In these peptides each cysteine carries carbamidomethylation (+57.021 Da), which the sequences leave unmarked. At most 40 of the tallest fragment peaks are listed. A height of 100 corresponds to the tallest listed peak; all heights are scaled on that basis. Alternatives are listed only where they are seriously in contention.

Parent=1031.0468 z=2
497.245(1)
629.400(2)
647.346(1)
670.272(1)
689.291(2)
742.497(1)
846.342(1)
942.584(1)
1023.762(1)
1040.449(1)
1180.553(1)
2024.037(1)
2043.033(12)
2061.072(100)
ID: TNDLAGDGTTTATVLAQAIVK as its M+1 isotope, doubtful or TN(+0.98)DLAGDGTTTATVLAQAIVK, doubtful
The 1 Da shift has two readings: isotope or deamidation.
Peak assignments under the best match: b5-H2O 497.245, y6 629.400, b7-NH3 670.272, y9 942.584

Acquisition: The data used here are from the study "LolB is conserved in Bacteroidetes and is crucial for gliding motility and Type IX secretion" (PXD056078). Taxon: Flavobacterium johnsoniae. enzyme=trypsin. Acquired on timsTOF Pro.